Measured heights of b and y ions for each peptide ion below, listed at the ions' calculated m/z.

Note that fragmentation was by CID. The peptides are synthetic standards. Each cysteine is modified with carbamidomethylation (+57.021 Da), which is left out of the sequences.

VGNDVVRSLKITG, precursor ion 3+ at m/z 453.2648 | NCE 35
972.620   0.001 (y9); 940.521   0.004 (b9); 873.552   0.002 (y8); 827.437   0.002 (b8); 774.483   0.005 (y7)
740.405   0.003 (b7); 641.878   0.036 (b12 2+); 629.859   1.000 (y12 2+); 618.382   0.020 (y6); 601.349   0.505 (y11 2+)
591.354   0.057 (b11 2+); 584.304   0.025 (b6); 544.327   0.156 (y10 2+); 534.812   0.013 (b10 2+); 531.350   0.012 (y5)
486.814   0.161 (y9 2+); 485.235   0.017 (b5); 470.764   0.010 (b9 2+); 437.279   0.132 (y8 2+); 418.266   0.028 (y4)
414.222   0.020 (b8 2+); 387.745   0.073 (y7 2+); 386.167   0.041 (b4); 370.706   0.014 (b7 2+); 309.695   0.004 (y6 2+)
290.171   0.008 (y3); 271.140   0.013 (b3); 266.179   0.003 (y5 2+); 209.637   0.001 (y4 2+); 177.087   0.019 (y2)
157.097   0.042 (b2)

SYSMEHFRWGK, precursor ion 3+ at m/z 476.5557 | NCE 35
1038.446   0.001 (b8); 959.485   0.001 (y7); 882.345   0.001 (b7); 830.442   0.002 (y6); 735.277   0.001 (b6)
693.383   0.003 (y5); 670.814   0.032 (y10 2+); 641.277   0.009 (b10 2+); 612.766   0.001 (b9 2+); 589.282   1.000 (y9 2+)
546.315   0.044 (y4); 545.766   0.041 (y8 2+); 480.246   0.003 (y7 2+); 469.175   0.001 (b4); 441.676   0.005 (b7 2+)
415.725   0.016 (y6 2+); 390.214   0.002 (y3); 368.142   0.001 (b6 2+); 347.195   0.005 (y5 2+); 338.135   0.007 (b3)
273.661   0.001 (y4 2+); 251.103   0.055 (b2); 204.134   0.001 (y2); 147.113   0.002 (y1)

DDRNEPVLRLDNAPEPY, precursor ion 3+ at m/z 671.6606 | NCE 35
1508.745   0.001 (b13); 1437.708   0.001 (b12); 1323.665   0.001 (b11); 1286.674   0.001 (y11); 1187.605   0.004 (y10)
1095.554   0.001 (b9); 1074.521   0.007 (y9); 949.474   0.004 (y16 2+); 939.453   0.003 (b8); 918.420   0.018 (y8)
916.450   0.028 (b16 2+); 826.369   0.010 (b7); 805.336   0.029 (y7); 803.403   0.110 (b14 2+); 754.876   1.000 (b13 2+)
727.301   0.007 (b6); 719.358   0.132 (b12 2+); 692.367   0.008 (y12 2+); 690.309   0.016 (y6); 630.248   0.019 (b5)
604.823   0.053 (b10 2+); 594.306   0.018 (y10 2+); 576.266   0.083 (y5); 548.281   0.031 (b9 2+); 537.764   0.006 (y9 2+)
505.229   0.329 (y4); 501.205   0.007 (b4); 470.230   0.010 (b8 2+); 413.688   0.011 (b7 2+); 408.177   0.012 (y3)
387.162   0.001 (b3); 364.154   0.002 (b6 2+); 279.134   0.858 (y2); 251.106   0.004 (b4 2+); 231.061   0.002 (b2)

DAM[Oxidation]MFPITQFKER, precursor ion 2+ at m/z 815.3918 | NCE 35
1455.665   0.032 (b12); 1443.712   0.001 (y11); 1326.622   0.003 (b11); 1296.677   0.060 (y10); 1198.527   0.013 (b10)
1165.636   0.160 (y9); 1051.459   0.018 (b9); 1018.568   1.000 (y8); 923.400   0.031 (b8); 921.515   0.044 (y7)
822.352   0.011 (b7); 808.431   0.065 (y6); 757.878   0.296 (y12 2+); 728.336   0.024 (b12 2+); 722.360   0.075 (y11 2+)
709.268   0.025 (b6); 707.383   0.048 (y5); 648.842   0.046 (y10 2+); 612.216   0.086 (b5); 583.322   0.059 (y9 2+)
579.325   0.047 (y4); 509.788   0.036 (y8 2+); 465.147   0.055 (b4); 461.261   0.007 (y7 2+); 432.257   0.017 (y3)
404.719   0.004 (y6 2+); 334.107   0.102 (b3); 304.162   0.017 (y2)

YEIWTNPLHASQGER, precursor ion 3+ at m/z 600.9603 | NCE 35
1154.563   0.001 (b9); 1108.549   0.001 (y10); 1017.504   0.004 (b8); 994.506   0.009 (y9); 904.420   0.002 (b7)
897.454   0.003 (y8); 819.405   0.075 (y14 2+); 813.881   0.006 (b14 2+); 807.367   0.015 (b6); 784.370   0.034 (y7)
754.884   1.000 (y13 2+); 749.360   0.006 (b13 2+); 698.342   0.708 (y12 2+); 693.324   0.031 (b5); 647.311   0.032 (y6)
613.304   0.006 (b10 2+); 605.302   0.018 (y11 2+); 592.277   0.131 (b4); 576.274   0.021 (y5); 554.778   0.093 (y10 2+)
497.757   0.120 (y9 2+); 489.242   0.018 (y4); 449.230   0.007 (y8 2+); 406.197   0.086 (b3); 392.688   0.029 (y7 2+)
361.183   0.013 (y3); 324.159   0.002 (y6 2+); 304.162   0.002 (y2); 293.113   0.264 (b2); 245.124   0.002 (y4 2+)
181.095   0.001 (y3 2+); 175.119   0.002 (y1)

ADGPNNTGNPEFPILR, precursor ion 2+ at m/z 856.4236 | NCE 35
1537.728   0.065 (b15); 1525.776   0.001 (y14); 1424.644   0.017 (b14); 1371.702   0.013 (y12); 1311.560   0.008 (b13)
1257.659   0.067 (y11); 1214.507   0.235 (b12); 1143.616   0.125 (y10); 1067.439   0.089 (b11); 1042.568   0.316 (y9)
985.547   0.091 (y8); 938.396   0.006 (b10); 871.504   1.000 (y7); 841.344   0.224 (b9); 820.905   0.018 (y15 2+)
774.451   0.027 (y6); 763.392   0.462 (y14 2+); 734.881   0.126 (y13 2+); 727.301   0.018 (b8); 686.354   0.006 (y12 2+)
670.279   0.038 (b7); 645.408   0.237 (y5); 629.333   0.001 (y11 2+); 572.311   0.001 (y10 2+); 569.231   0.024 (b6)
498.340   0.572 (y4); 493.277   0.003 (y8 2+); 455.188   0.015 (b5); 401.287   0.007 (y3); 341.146   0.002 (b4)
288.203   0.019 (y2); 244.093   0.001 (b3)

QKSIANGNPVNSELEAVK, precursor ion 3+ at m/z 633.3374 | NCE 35
1256.648   0.003 (y12); 1210.617   0.001 (b12); 1199.627   0.007 (y11); 1123.585   0.001 (b11); 1085.584   0.218 (y10)
1009.543   0.013 (b10); 988.531   0.048 (y9); 910.474   0.008 (b9); 889.463   1.000 (y8); 885.473   0.008 (y17 2+)
876.450   0.145 (b17 2+); 821.426   0.034 (y16 2+); 813.421   0.299 (b8); 791.397   0.028 (b15 2+); 775.420   0.192 (y7)
726.876   0.030 (b14 2+); 721.368   0.033 (y14 2+); 699.378   0.019 (b7); 688.388   0.073 (y6); 685.849   0.040 (y13 2+)
670.334   0.061 (b13 2+); 642.357   0.009 (b6); 600.317   0.074 (y11 2+); 562.296   0.102 (b11 2+); 559.345   0.117 (y5)
543.295   0.991 (y10 2+); 528.314   0.025 (b5); 505.275   0.206 (b10 2+); 457.277   0.032 (b4); 455.741   0.085 (b9 2+)
446.261   0.083 (y4); 445.235   0.055 (y8 2+); 407.214   0.081 (b8 2+); 388.213   0.007 (y7 2+); 350.193   0.004 (b7 2+)
344.697   0.007 (y6 2+); 321.682   0.002 (b6 2+); 317.218   0.036 (y3); 280.176   0.005 (y5 2+); 257.161   0.007 (b2)
246.181   0.014 (y2); 229.142   0.002 (b4 2+)

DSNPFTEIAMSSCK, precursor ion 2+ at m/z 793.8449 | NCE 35
1440.577   0.114 (b13); 1384.624   0.035 (y12); 1280.546   0.014 (b12); 1270.581   1.000 (y11); 1193.514   0.240 (b11)
1173.528   0.091 (y10); 1106.482   0.431 (b10); 1026.459   0.326 (y9); 975.442   0.542 (b9); 925.412   0.374 (y8)
904.405   0.303 (b8); 796.369   0.012 (y7); 736.331   0.145 (y13 2+); 692.815   0.483 (y12 2+); 683.285   0.833 (y6)
662.278   0.171 (b6); 635.794   0.712 (y11 2+); 612.248   0.692 (y5); 587.268   0.059 (y10 2+); 561.230   0.098 (b5)
513.733   0.017 (y9 2+); 481.208   0.694 (y4); 463.210   0.030 (y8 2+); 414.162   0.057 (b4); 394.175   0.305 (y3)
317.109   0.057 (b3); 307.143   0.073 (y2)

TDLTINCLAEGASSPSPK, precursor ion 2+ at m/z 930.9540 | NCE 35
1714.795   0.002 (b17); 1644.826   0.002 (y16); 1617.742   0.095 (b16); 1531.742   0.063 (y15); 1530.710   0.006 (b15)
1433.658   0.102 (b14); 1430.694   0.198 (y14); 1346.626   0.163 (b13); 1317.610   1.000 (y13); 1259.594   0.217 (b12)
1203.567   0.320 (y12); 1188.557   0.053 (b11); 1131.535   0.159 (b10); 1043.537   0.233 (y11); 1002.492   0.075 (b9)
931.455   0.002 (b8); 930.453   0.002 (y10); 880.430   0.012 (y17 2+); 859.416   0.391 (y9); 822.917   0.136 (y16 2+)
818.371   0.052 (b7); 766.375   0.096 (y15 2+); 730.373   0.628 (y8); 715.851   0.025 (y14 2+); 673.352   0.093 (y7)
659.309   0.030 (y13 2+); 658.341   0.052 (b6); 602.314   0.399 (y6); 602.287   0.399 (y12 2+); 544.298   0.078 (b5)
515.282   0.310 (y5); 431.214   0.064 (b4); 430.211   0.001 (y9 2+); 428.250   0.200 (y4); 331.198   0.023 (y3)
330.166   0.032 (b3)